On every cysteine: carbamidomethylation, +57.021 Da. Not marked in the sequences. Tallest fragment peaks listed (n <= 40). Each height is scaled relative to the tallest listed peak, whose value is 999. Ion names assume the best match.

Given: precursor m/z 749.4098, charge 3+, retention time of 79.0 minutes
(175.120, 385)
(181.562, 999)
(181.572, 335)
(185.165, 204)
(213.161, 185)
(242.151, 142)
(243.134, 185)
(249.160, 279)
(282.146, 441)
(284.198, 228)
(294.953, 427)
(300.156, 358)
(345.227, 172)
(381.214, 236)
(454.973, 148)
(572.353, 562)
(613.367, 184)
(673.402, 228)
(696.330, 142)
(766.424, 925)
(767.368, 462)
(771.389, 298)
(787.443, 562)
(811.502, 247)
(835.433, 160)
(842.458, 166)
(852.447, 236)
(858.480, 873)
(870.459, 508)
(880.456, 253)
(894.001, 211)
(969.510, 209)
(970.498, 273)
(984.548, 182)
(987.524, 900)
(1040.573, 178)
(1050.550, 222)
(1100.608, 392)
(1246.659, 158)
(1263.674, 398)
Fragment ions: y1 at 175.12 | y2 at 345.23 | y5 at 572.35 | y6 at 673.40 | y7 at 787.44 | y8 at 858.48 | y9 at 987.52 | y10 at 1100.61 | y11 at 1263.67 | b2 at 300.16 | b7 at 771.39 | b8 at 870.46 | y9-18 at 969.51 | y9-17 at 970.50 | b2-18 at 282.15 | b3-18 at 381.21 | b8-18 at 852.45 | internal VI-28 at 185.17 | internal VI at 213.16 | internal IE at 243.13
Matches: {"EK(+42.01)VSIGDVIYIEANTGAVK(+42.01)R": "highly likely"}
Formula: C99H164N26O33
Theoretical neutral mass: 2245.1954 Da
Backbone bonds with an ion: 12 of 19
From protein: RuvB-like protein 1 (RVB1, Q03940)
Protein positions: 192-211
Organism: Saccharomyces cerevisiae
Neutral mass: 2245.208 Da

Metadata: Taxon: Saccharomyces cerevisiae. Sample conditions: material: cells; medium: medium lacking leucine and uracil. Protein cleavage by trypsin. Fragmentation by HCD; spectra measured on Orbitrap Eclipse.